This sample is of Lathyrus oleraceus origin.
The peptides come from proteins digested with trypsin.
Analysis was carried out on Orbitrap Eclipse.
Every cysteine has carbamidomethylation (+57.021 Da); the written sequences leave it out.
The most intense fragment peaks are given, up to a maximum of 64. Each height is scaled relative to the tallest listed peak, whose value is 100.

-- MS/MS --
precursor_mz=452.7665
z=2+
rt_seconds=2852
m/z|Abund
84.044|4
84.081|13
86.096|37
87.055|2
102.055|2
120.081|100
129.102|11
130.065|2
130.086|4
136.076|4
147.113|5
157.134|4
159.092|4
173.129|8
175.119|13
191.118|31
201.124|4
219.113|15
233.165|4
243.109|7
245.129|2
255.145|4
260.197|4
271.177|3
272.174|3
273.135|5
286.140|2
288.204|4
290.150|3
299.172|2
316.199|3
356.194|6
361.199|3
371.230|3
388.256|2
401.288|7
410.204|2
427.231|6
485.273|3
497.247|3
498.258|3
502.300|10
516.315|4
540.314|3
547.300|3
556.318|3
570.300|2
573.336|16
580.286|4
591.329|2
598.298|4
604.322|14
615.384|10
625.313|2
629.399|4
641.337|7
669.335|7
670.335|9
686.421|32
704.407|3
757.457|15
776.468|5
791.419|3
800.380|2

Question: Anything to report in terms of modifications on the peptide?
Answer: Modifications to report: none.

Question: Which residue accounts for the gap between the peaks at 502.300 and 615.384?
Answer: Measured gap 113.084 versus residue mass 113.084: a match to leucine or isoleucine (L/I).

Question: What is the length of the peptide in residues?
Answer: A total of 8 residues.

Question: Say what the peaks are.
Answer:
m/z 147.113: y1 +K
m/z 260.197: y2 +L
m/z 388.256: y3 +Q
m/z 502.300: y4 +N
m/z 615.384: y5 +L
m/z 686.421: y6 +A
m/z 757.457: y7 +A
m/z 219.113: b2 +FA
m/z 290.150: b3 +A
m/z 129.102: y1-H2O
m/z 130.086: y1-NH3
m/z 371.230: y3-NH3
m/z 485.273: y4-NH3
m/z 191.118: a2
m/z 243.109: int(NQ)
m/z 299.172: int(ALN)
m/z 356.194: int(LNQ)
m/z 427.231: int(ALNQ)
m/z 84.044: Q-NH3 immonium
m/z 84.081: K-NH3 immonium
m/z 86.096: L/I immonium
m/z 87.055: N immonium
m/z 120.081: F immonium

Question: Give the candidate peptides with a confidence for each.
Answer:
- FAALNQLK, probability 99%
Probable co-eluting peptide: RPGGETAIGDIIR, charge 3, m/z 452.25; its peaks: y1 175.119, y2 288.204, y3 401.288, b5 497.247, y4 516.315, y5 573.336, b6 598.298, b7 669.335